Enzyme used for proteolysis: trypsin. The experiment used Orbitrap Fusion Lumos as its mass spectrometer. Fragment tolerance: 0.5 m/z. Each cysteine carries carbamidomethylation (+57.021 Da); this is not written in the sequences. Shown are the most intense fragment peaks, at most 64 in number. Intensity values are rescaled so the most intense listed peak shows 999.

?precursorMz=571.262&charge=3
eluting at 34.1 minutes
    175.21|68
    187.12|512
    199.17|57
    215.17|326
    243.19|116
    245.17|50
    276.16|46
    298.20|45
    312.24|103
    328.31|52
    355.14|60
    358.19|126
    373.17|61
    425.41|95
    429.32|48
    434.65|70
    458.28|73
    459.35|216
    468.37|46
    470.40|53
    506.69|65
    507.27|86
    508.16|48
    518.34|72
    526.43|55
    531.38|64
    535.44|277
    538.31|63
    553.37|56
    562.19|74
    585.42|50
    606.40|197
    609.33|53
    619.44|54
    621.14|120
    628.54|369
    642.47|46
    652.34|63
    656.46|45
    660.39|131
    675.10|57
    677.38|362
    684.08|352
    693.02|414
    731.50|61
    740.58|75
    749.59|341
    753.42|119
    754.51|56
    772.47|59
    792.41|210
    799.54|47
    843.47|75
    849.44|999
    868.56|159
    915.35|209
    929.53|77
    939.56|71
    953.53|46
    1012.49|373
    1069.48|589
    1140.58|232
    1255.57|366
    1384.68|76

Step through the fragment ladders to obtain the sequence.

The precursor has m/z 571.262 and charge 3+, which gives a neutral mass of 1710.764 Da.

Reading from the C-terminal end, the y series starts at water plus a proton (19.018):
y1 175.21: +156.19 = R
y2 312.24: +137.03 = H
y3 459.35: +147.11 = F
y4 606.40: +147.05 = F
y5 677.38: +70.98 = A
y6 792.41: +115.03 = D
y7 849.44: +57.03 = G
y8 1012.49: +163.05 = Y
y9 1069.48: +56.99 = G
y10 1140.58: +71.10 = A
y11 1255.57: +114.99 = D
y12 1384.68: +129.11 = E
Mass difference, last y ion to MH+: 327.09 = a gap that this step does not resolve

Here is the b series, read from the N-terminus and starting from a proton (1.007):
b2 215.17: +214.16 = possibly D + V, or L/I + T (order not shown)
b3 328.31: +113.14 = L/I

Putting the steps together: [214.16]LEDAGYGDAFFHR. This is not a full sequence. Leu and Ile weigh the same, so both are written L.

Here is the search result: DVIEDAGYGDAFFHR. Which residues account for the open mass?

214.16 = DV (calculated 214.095)
Its calculated mass is 1710.764 Da, and the precursor gives 1710.764.

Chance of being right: 0.99
Peak labels:
- y1 +R, 175.21
- y2 +H, 312.24
- y3 +F, 459.35
- y4 +F, 606.40
- y5 +A, 677.38
- y6 +D, 792.41
- y7 +G, 849.44
- y7++, 425.41
- y8 +Y, 1012.49
- y8++, 506.69
- y9 +G, 1069.48
- y9++, 535.44
- y10 +A, 1140.58
- y11 +D, 1255.57
- y11++, 628.54
- y12 +E, 1384.68
- y12++, 693.02
- y13++ +I, 749.59
- b2 +DV, 215.17
- b3 +I, 328.31
- b10++, 518.34
- y5-NH3, 660.39
- y12-H2O++, 684.08
- a2, 187.12